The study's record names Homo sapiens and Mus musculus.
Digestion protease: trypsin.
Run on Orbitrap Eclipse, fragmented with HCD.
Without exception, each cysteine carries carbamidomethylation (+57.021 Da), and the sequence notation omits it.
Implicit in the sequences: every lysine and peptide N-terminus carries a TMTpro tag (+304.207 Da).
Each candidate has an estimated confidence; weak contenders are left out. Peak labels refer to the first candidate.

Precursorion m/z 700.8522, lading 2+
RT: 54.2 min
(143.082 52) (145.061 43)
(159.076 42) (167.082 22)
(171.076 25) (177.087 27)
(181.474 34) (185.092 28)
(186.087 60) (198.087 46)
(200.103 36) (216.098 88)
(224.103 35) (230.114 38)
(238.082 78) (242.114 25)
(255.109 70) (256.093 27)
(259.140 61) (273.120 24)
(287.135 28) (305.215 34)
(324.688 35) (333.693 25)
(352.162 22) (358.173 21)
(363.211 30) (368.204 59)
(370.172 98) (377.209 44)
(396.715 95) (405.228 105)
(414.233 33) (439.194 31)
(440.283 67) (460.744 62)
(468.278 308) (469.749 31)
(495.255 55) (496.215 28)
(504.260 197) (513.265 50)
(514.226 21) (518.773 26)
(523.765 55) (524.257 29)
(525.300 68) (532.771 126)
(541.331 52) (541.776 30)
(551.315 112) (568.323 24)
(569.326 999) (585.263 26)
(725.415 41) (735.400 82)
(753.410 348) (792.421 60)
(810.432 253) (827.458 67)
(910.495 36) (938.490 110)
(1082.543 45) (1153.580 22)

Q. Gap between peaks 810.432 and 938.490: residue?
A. The spacing of 128.058 matches glutamine (Q), whose residue mass is 128.059.

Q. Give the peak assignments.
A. 177.087 y2 +AS; 468.278 b1 +Y; 569.326 b2 +T; 753.410 b4 +PS; 810.432 b5 +G; 938.490 b6 +Q; 1082.543 b8 +SG; 1153.580 b9 +A; 159.076 y2-H2O; 230.114 y3-H2O; 358.173 y5-H2O; 551.315 b2-H2O; 735.400 b4-H2O; 792.421 b5-H2O; 440.283 a1; 541.331 a2; 725.415 a4; 910.495 a6; 143.082 int(AA); 145.061 int(SG); 167.082 int(PS-H2O); 185.092 int(PS); 186.087 int(GQ); 198.087 int(QS-H2O); 200.103 int(GAA); 216.098 int(QS); 224.103 int(PSG-H2O); 242.114 int(PSG); 255.109 int(SGQ-H2O); 273.120 int(SGQ); 287.135 int(SGAA); 370.172 int(PSGQ); 514.226 int(PSGQSG); 305.215 intact tag

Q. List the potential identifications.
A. YTPSGQSGAAAS
ID confidence: confident, 99%
Alternatives: n/a

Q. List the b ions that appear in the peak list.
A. b1, b2, b4, b5, b6, b8 and b9.